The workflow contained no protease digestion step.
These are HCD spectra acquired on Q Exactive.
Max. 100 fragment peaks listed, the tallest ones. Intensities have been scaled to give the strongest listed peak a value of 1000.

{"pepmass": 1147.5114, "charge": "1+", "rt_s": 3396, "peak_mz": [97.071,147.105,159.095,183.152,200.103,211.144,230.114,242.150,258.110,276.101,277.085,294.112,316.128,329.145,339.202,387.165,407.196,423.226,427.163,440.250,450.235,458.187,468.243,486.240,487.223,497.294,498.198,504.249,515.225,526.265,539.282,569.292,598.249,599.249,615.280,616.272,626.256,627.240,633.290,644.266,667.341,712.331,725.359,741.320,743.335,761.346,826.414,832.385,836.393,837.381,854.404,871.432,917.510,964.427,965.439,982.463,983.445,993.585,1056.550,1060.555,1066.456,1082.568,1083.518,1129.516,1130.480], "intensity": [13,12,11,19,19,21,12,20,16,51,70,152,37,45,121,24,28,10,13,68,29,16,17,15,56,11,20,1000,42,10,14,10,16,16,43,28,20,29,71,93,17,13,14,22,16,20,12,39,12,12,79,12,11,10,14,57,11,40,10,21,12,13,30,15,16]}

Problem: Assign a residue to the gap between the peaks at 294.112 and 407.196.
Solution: A gap of 113.084 fits leucine or isoleucine (L/I), residue mass 113.084.

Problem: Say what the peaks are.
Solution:
294.11	y2 +QM(ox)
407.20	y3 +I
504.25	y4 +P
633.29	y5 +E
761.35	y6 +Q
832.39	y7 +A
316.13	b2 +WE
387.17	b3 +A
515.23	b4 +Q
644.27	b5 +E
741.32	b6 +P
854.40	b7 +I
982.46	b8 +Q
230.11	y2-CH4SO
276.10	y2-H2O
440.25	y4-CH4SO
486.24	y4-H2O
487.22	y4-NH3
569.29	y5-CH4SO
615.28	y5-H2O
743.34	y6-H2O
498.20	b4-NH3
626.26	b5-H2O
627.24	b5-NH3
836.39	b7-H2O
837.38	b7-NH3
965.44	b8-NH3
616.27	a5
826.41	a7
1130.48	precursor-NH3
200.10	int(AQ)
211.14	int(PI)
242.15	int(IQ)
258.11	int(QE)
329.15	int(EAQ)
339.20	int(PIQ)
458.19	int(EAQE)
468.24	int(QEPI)

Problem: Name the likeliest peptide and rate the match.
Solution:
1) WEAQEPIQM(ox) - 99%

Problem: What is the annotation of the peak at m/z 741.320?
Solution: You are looking at b6 at m/z 741.320, which corresponds to the first 6 residues (WEAQEP), charge 1+.

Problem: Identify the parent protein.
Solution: HLA class II histocompatibility antigen, DP alpha 1 chain (HLA-DPA1, P20036), residues 209 to 217.

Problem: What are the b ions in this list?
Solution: b2, b3, b4, b5, b6, b7 and b8.

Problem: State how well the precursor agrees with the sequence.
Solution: Error +2.2 ppm vs. calculated m/z 1147.5088.